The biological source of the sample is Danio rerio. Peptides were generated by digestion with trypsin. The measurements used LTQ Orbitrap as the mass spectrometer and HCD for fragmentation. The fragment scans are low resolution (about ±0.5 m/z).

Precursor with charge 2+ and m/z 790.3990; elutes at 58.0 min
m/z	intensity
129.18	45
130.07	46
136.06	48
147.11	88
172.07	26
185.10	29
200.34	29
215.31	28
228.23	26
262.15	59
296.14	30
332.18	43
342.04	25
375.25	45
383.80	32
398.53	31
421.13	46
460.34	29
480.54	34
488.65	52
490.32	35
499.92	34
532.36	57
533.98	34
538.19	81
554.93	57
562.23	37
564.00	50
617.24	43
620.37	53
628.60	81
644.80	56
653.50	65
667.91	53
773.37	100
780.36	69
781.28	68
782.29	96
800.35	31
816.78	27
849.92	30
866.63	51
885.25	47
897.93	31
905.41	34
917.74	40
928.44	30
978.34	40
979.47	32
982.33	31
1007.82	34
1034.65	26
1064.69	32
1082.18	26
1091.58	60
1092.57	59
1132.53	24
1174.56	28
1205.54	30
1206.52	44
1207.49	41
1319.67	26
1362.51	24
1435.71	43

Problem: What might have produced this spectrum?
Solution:
1. RNTTFC(+57.02)PTINLDK (confidence 99%)

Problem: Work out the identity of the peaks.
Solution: 129.18: a1, 147.11: y1, 262.15: y2, 375.25: y3, 620.37: b5, 780.36: b6, 800.35: y7, 1091.58: b9, 1205.54: b10

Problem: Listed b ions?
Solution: b5, b6, b9 and b10.

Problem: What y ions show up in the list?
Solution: y1, y2, y3 and y7.

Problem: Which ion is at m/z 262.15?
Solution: Ion: y2. m/z: 262.15. Corresponds to the last 2 residues (DK), charge 1+.